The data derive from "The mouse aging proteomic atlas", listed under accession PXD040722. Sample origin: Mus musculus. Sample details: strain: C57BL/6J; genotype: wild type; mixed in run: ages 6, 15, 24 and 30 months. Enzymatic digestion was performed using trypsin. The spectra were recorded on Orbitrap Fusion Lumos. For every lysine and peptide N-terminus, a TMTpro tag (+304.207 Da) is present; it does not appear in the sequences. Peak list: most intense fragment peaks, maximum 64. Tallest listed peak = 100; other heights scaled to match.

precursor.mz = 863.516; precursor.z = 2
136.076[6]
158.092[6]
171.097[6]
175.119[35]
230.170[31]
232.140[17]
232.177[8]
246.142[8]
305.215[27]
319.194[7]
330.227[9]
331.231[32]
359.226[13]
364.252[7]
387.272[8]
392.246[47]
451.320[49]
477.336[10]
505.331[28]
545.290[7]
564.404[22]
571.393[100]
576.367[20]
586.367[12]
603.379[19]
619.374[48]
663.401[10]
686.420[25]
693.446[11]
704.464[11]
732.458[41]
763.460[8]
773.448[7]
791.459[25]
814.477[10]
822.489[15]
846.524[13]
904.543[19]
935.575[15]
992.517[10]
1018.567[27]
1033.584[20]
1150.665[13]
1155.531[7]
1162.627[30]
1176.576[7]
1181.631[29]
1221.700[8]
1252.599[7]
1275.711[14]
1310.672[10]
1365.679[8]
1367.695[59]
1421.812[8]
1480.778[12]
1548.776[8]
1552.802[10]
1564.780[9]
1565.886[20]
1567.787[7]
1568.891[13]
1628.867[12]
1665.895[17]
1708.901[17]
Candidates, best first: {"SLASQLEEIK": "near certain, 99%"}
Modifications: only the fixed ones
Elemental formula: C64[13C]14H134N14[15N]4O24
Explained intensity: 34%
Bond coverage: 9 of 9
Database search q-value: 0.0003
Peak labels: 451.320 y1, 564.404 y2, 693.446 y3, 822.489 y4, 935.575 y5, 1150.665 y7, 1221.700 y8, 392.246 b1, 505.331 b2, 576.367 b3, 663.401 b4, 791.459 b5, 904.543 b6, 1033.584 b7, 1162.627 b8, 1275.711 b9, 773.448 b5-H2O, 364.252 a1, 477.336 a2, 763.460 a5, 305.215 tag ion